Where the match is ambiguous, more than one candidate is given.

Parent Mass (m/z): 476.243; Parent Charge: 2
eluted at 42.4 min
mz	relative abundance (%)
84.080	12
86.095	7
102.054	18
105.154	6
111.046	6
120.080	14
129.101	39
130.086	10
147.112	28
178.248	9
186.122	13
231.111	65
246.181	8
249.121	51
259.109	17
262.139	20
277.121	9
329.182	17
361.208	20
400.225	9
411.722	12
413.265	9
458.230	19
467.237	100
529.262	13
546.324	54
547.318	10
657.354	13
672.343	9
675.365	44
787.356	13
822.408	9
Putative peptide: EFEGKVDK
Match confidence: 99%
Molecular formula: C42H66N10O15 | Precursor neutral mass: 950.471 Da | Order taken from the database: G4-K5
Marked peaks:
147.112 → y1
262.139 → y2
361.208 → y3
546.324 → y5
675.365 → y6
411.722 → y7^2+
277.121 → b2
129.101 → y1-H2O
130.086 → y1-NH3
657.354 → y6-H2O
329.182 → y6-H2O^2+
259.109 → b2-H2O
672.343 → b6-H2O
787.356 → b7-H2O
102.054 → a1
249.121 → a2
467.237 → parent-H2O^2+
186.122 → internal-GK
84.080 → Imm-K-NH3
120.080 → Imm-F

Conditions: Experimental condition: organism: Saccharomyces cerevisiae. Digestion: trypsin. Fragmentation by HCD.